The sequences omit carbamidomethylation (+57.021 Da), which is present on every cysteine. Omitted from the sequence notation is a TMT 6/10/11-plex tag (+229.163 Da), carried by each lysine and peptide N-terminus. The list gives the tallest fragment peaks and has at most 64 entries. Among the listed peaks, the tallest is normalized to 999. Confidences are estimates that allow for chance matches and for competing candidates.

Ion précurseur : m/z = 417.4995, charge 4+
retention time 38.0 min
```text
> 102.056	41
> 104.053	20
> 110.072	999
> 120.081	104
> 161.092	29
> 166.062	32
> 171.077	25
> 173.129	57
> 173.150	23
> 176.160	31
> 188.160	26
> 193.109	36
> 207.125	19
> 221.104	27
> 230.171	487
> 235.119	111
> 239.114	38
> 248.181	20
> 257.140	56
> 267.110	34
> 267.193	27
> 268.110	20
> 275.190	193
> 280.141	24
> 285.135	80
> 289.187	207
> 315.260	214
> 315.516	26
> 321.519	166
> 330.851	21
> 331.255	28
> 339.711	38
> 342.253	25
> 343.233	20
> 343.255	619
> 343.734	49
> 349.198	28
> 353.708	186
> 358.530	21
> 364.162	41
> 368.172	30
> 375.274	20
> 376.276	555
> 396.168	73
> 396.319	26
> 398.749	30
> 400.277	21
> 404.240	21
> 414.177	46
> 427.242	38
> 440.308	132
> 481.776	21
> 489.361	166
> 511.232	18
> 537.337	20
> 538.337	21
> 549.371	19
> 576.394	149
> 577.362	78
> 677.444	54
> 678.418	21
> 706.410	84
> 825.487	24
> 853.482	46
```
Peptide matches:
1) IPHEFHTSIK (confidence 99%)
PTMs: only the fixed ones
Elemental formula: C72[13C]8H125N17[15N]2O19
Error: +4.8 ppm
Matched intensity: 81%
Bonds covered: 9 of 9
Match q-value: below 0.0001
Protein: Synemin (Synm, Q70IV5)
Protein's organism: Mus musculus
Observed mass: 1665.969 Da
Stretches of unproven order: none
Interpreted peaks:
102.056 → imm(E)
110.072 → imm(H)
120.081 → imm(F)
207.125 → int(PH-28)
221.104 → int(HT-18)
230.171 → intact tag
235.119 → int(PH)
239.114 → int(HT)
257.140 → int(FH-28)
267.110 → int(HE)
285.135 → int(FH)
289.187 → b3^2+
315.260 → a1
330.851 → b6^3+
343.255 → b1
353.708 → b4^2+
364.162 → int(PHE)
376.276 → y1
396.168 → int(HEF-18)
398.749 → y5-18^2+
414.177 → int(HEF)
427.242 → b5^2+
440.308 → b2
489.361 → y2
511.232 → int(PHEF)
549.371 → a3
576.394 → y3
577.362 → b3
677.444 → y4
678.418 → a4
706.410 → b4
825.487 → a5
853.482 → b5

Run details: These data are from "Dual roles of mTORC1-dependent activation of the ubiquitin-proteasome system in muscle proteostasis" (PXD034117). The sample analysed here came from Mus musculus. Proteomics of mouse muscle with chronic mTORC1 stimulation through muscle-specific Tsc1 deletion, with or without PKB/Akt stimulation, compared with controls. The study tests how mTORC1 drives ubiquitin-proteasome system stimulation and muscle atrophy. The sample: material: skeletal muscle. Proteolytic enzyme: trypsin. Instrument = Q Exactive HF.